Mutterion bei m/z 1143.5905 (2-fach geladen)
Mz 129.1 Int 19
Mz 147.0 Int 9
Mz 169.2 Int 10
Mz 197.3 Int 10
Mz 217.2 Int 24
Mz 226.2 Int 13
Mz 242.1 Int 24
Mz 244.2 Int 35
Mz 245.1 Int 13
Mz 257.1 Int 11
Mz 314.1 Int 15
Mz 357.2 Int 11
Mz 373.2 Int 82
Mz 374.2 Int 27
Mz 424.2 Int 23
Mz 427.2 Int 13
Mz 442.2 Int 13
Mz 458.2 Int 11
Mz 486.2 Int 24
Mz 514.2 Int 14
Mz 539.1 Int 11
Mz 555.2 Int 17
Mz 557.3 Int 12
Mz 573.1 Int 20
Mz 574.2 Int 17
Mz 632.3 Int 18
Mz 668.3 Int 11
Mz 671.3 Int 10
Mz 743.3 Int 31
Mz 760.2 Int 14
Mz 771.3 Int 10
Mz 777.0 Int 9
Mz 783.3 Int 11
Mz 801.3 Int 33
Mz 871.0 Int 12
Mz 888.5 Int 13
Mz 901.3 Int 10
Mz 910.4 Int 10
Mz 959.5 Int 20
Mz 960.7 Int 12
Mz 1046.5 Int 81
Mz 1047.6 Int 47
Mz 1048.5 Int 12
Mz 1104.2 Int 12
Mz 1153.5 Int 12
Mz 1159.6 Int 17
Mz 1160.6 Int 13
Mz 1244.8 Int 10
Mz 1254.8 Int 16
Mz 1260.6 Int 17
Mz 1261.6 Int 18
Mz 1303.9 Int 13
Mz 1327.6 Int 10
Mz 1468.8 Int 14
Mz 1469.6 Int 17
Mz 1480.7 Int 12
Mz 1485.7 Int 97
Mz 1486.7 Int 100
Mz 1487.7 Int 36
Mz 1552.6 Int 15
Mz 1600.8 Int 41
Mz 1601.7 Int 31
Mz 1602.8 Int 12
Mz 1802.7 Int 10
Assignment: MLQLSLDPQTISAQQTQQQK
Chance of being right: 0.99
Chemical formula: C96H164N28O34S; Monoisotopic mass: 2285.1685 Da; Error: -0.9 ppm; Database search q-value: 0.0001; Observed mass: 2285.166 Da
Interpreted peaks: y1-H2O at 129.1, y1 at 147.0, a2 at 217.2, b2 at 245.1, y2-H2O at 257.1, b3 at 373.2, b3 13C at 374.2, a4 at 458.2, b4 at 486.2, y4-NH3 at 514.2, b5-H2O at 555.2, b5 at 573.1, y5 at 632.3, b6-H2O at 668.3, y13++ at 743.3, y6 at 760.2, b7-H2O at 783.3, b7 at 801.3, y7 at 888.5, y8 at 959.5, y9 at 1046.5, y9 13C at 1047.6, y10 at 1159.6, y10 13C at 1160.6, y11 at 1260.6, b12 at 1327.6, y13-NH3 at 1468.8, y13 at 1485.7, y13 13C at 1486.7, y14 at 1600.8, y14 13C at 1601.7

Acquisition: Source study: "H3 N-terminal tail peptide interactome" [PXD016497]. The sample comes from Xenopus laevis. Sample conditions: material: egg extract; extract: biotinylated H3.3 N-terminal tail peptide pull-down, streptavidin beads. Proteins were subjected to digestion with trypsin. Peptides were fragmented with HCD and the spectra were recorded on Orbitrap Fusion. Fragment tolerance: 0.5 m/z.